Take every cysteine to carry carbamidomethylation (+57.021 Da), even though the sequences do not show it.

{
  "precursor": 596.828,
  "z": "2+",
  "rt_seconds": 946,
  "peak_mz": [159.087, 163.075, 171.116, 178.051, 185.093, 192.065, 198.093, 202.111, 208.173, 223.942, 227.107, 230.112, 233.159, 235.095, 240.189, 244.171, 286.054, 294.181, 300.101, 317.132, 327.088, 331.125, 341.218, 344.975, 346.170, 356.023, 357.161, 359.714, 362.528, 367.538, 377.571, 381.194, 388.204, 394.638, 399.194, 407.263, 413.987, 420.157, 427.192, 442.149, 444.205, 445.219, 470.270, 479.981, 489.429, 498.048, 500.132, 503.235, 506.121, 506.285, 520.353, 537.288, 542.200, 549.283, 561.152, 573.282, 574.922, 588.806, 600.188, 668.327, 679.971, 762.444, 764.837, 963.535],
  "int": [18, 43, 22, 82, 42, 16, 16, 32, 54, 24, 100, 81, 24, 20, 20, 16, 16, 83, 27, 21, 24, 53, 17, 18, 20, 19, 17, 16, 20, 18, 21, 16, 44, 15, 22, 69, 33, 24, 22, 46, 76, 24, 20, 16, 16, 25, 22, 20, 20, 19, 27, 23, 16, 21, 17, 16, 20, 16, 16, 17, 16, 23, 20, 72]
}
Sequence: TQSNEILLFK (very likely, 90%)
Chemical formula: C54H89N13O17; Share of listed intensity explained: 18%; Cleavages seen: 4 of 9; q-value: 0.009; Neutral mass: 1191.641 Da; Stretches of unproven order: T1-Q2, S3-I6, F9-K10
Ion assignments:
| m/z | ion |
|---|---|
| 230.112 | b2 |
| 294.181 | y2 |
| 407.263 | y3 |
| 520.353 | y4 |
| 963.535 | y8 |

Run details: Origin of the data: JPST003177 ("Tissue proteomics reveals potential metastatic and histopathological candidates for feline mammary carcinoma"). The digest was prepared with trypsin.